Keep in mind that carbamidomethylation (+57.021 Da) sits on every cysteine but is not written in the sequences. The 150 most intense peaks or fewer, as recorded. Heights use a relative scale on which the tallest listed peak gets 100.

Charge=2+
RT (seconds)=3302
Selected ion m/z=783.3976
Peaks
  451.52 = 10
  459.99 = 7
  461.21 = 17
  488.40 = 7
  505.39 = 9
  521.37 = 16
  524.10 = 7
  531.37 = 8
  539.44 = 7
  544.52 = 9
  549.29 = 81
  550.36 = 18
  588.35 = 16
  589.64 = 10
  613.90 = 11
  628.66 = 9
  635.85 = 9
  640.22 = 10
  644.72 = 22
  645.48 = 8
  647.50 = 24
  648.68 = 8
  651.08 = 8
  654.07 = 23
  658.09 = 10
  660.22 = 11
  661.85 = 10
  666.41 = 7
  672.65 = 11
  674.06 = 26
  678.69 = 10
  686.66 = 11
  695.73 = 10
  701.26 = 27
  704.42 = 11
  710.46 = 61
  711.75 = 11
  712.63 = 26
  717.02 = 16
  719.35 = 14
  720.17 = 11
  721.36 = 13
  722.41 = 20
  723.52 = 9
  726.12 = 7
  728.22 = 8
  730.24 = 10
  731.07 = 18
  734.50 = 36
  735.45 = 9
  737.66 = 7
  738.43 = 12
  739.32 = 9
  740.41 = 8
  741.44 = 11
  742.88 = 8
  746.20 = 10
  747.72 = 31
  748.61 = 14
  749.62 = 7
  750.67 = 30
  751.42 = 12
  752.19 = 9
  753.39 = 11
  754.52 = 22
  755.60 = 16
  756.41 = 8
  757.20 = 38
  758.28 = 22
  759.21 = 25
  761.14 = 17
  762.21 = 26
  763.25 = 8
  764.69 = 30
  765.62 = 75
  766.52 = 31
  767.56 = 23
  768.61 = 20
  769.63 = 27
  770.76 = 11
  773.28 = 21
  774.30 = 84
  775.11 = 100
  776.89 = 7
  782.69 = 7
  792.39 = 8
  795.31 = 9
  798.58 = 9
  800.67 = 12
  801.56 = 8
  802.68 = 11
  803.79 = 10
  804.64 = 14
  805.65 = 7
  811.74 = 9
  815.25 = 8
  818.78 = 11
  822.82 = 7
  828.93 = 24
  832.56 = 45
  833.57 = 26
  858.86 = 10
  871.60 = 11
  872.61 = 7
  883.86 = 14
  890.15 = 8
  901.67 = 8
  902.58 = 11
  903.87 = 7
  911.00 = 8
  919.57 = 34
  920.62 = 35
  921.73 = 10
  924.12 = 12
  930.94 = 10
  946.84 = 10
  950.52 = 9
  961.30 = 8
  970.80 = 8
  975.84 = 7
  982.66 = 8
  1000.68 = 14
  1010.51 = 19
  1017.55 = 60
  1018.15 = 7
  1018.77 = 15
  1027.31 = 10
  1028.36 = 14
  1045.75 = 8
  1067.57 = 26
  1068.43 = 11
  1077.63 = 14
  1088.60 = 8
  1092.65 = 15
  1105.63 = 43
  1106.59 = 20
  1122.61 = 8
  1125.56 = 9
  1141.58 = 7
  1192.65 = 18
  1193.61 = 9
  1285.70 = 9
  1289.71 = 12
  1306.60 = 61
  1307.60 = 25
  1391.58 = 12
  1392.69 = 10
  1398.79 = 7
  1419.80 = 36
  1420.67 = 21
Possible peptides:
* RYTQPWSWSNIK, 99%
Mods: none | Formula: C73H104N20O19 | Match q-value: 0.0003 | Neutral mass: 1564.781 Da
Fragment ions: 774.30 (parent-H2O++), 549.29 (b4), 1306.60 (b10), 710.46 (b11++), 1017.55 (y8), 832.56 (b6), 1105.63 (b8), 734.50 (y6), 1419.80 (b11), 920.62 (y7), 919.57 (b7), 833.57 (b6 13C), 1307.60 (b10 13C), 647.50 (y5), 1420.67 (b11 13C), 1106.59 (b8 13C), 550.36 (b4 13C), 1192.65 (b9), 521.37 (a4), 1289.71 (b10-NH3), 902.58 (y7-H2O or b7-NH3), 921.73 (y7 13C), 735.45 (y6 13C), 1193.61 (b9 13C), 1088.60 (b8-NH3), 648.68 (y5 13C), 531.37 (b4-H2O)

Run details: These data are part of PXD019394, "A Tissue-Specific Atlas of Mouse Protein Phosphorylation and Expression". Sample from Mus musculus. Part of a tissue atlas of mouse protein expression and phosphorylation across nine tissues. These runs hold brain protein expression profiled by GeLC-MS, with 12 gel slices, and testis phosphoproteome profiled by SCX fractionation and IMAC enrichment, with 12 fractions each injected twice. Sample conditions: run type: fraction series; material: brain; extract: whole proteome, in-gel tryptic digest; fraction: 1. Digestion enzyme: trypsin. Run on LTQ Orbitrap, fragmented with CID. Expect fragment mass errors of up to 0.5 m/z.